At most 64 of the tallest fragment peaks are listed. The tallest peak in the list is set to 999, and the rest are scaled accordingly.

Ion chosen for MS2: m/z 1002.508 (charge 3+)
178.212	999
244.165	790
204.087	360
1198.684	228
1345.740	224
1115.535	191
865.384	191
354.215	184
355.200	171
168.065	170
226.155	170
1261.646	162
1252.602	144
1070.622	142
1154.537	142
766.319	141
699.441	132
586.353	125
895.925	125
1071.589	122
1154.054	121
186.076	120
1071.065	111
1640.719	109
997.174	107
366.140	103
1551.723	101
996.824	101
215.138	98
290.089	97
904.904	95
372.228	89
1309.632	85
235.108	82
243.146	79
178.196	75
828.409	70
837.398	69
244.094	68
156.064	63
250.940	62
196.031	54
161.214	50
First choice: FSYSSGHVHLSSENKFQNSAVLTIQPK
Certainty: 90%
Could also be: none found
Elemental formula: C134H205N37O42
Theoretical neutral mass: 3004.5043 Da
Backbone bonds with an ion: 11 of 26
Source protein: Complement C5 (C5, F7GHV1)
Position in protein: 64-90
Protein's organism: Macaca mulatta
Measured neutral mass: 3004.502 Da
Residues whose order the peaks leave open: F1-S2, Y3-H7, H9-L10, S11-K15, N18-V21, T23-I24, P26-K27
Fragment assignments: {"244.165": "y2", "372.228": "y3", "586.353": "y5", "699.441": "y6", "1070.622": "y10", "1198.684": "y11", "1345.740": "y12", "1071.065": "y19^2", "235.108": "b2", "766.319": "b7", "865.384": "b8", "1115.535": "b10", "1154.054": "b21^2", "226.155": "y2-H2O", "354.215": "y3-H2O", "355.200": "y3-NH3", "895.925": "b16-NH3^2", "1252.602": "b23-NH3^2", "996.824": "precursor-NH3^3", "215.138": "int. LT", "243.146": "int. NK", "244.094": "int. EN"}

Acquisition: The sample was prepared from Macaca mulatta. Sample conditions: material: depleted plasma; health: cortical injury of primary motor cortex; time: 14 days after injury (before second infusion). The protease used was trypsin. Recorded with HCD fragmentation (instrument: Orbitrap Fusion Lumos).